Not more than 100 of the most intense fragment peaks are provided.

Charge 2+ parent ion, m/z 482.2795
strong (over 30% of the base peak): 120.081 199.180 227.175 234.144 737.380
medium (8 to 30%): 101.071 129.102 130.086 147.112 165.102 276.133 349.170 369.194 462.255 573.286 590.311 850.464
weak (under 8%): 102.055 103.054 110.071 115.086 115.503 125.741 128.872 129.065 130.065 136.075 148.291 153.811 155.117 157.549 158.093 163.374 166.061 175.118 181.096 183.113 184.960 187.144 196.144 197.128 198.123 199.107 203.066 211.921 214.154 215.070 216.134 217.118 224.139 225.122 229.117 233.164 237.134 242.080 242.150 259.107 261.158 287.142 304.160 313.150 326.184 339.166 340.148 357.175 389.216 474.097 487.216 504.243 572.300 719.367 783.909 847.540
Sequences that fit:
1. LLFQLDSK (confident, 99%)
Modified residues: none | Chemical formula: C45H74N10O13 | Error: +0.8 ppm | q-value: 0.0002 | Neutral mass: 962.544 Da | Stretches of unproven order: none
Labelled peaks: y1 = 147.112, y2 = 234.144, y3 = 349.170, y4 = 462.255, y5 = 590.311, y6 = 737.380, y6^2 = 369.194, y7 = 850.464, b2 = 227.175, y1-H2O = 129.102, y1-NH3 = 130.086, y2-H2O = 216.134, y2-NH3 = 217.118, y5-H2O = 572.300, y5-NH3 = 573.286, y6-H2O = 719.367, a2 = 199.180, internal DS = 203.066, internal QL-CO = 214.154, internal LD = 229.117, internal LF-CO = 233.164, internal QL = 242.150, internal LF = 261.158, internal FQ = 276.133, internal QLD = 357.175, internal LFQ = 389.216, internal FQLD = 504.243, imm(Q) = 101.071, imm(F) = 120.081

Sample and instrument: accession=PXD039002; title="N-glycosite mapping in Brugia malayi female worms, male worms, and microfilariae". Taxonomy: Brugia malayi. Recorded for this sample: material: whole worms; time: adult male; treatment: PNGase F deglycosylation in 18O water; extract: total tryptic peptides (no enrichment). Proteolytic enzyme: trypsin. Data acquired on Q Exactive.